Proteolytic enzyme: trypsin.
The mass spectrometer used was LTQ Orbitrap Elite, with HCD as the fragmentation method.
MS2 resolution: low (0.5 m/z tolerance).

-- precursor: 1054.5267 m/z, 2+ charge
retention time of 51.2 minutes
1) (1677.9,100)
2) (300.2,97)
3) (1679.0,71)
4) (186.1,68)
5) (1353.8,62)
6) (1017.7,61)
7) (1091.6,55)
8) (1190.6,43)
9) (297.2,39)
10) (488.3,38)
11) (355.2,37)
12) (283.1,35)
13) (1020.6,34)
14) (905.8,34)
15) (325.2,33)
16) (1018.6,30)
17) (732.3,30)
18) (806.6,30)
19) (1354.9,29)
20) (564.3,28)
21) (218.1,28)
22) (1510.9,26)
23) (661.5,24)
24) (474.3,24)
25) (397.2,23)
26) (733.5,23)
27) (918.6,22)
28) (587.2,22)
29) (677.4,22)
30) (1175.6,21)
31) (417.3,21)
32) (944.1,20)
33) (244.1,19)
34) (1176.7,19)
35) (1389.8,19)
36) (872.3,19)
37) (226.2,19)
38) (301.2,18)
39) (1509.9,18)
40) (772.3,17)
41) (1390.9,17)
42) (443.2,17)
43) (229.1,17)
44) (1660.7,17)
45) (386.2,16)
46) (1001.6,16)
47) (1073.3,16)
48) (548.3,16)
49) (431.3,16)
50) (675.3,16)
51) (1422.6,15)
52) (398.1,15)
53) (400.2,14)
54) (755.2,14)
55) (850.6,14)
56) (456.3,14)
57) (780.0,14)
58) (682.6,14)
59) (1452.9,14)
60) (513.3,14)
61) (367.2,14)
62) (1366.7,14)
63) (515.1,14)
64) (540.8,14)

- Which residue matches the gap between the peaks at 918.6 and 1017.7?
  For a gap of 99.1, the match is valine (V), with residue mass 99.1.

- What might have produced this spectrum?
  ANNMPAGVYVADVELFGAAAK, probability 0.99

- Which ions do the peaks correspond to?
  186.1 is b2 | 218.1 is y2 | 283.1 is b3-NH3 | 300.2 is b3 | 400.2 is y5-NH3 | 417.3 is y5 | 431.3 is b4 | 564.3 is y6 | 677.4 is y7 | 806.6 is y8 | 918.6 is b9 | 1017.7 is b10 | 1018.6 is b10 isotope | 1020.6 is y10 | 1091.6 is y11 | 1175.6 is a12 | 1190.6 is y12 | 1353.8 is y13 | 1354.9 is y13 isotope | 1452.9 is y14 | 1509.9 is y15 | 1677.9 is y17 | 1679.0 is y17 isotope

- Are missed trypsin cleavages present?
  No, none.

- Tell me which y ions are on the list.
  y2, y5, y6, y7, y8, y10, y11, y12, y13, y14, y15 and y17.

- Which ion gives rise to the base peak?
  The signal at m/z 1677.9 corresponds to y17, namely the last 17 residues (PAGVYVADVELFGAAAK), charge 1+.

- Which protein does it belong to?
  Peptidase S1 and S6 chymotrypsin/Hap (Ccel_1890, B8I395, Ruminiclostridium cellulolyticum), residues 444 to 464.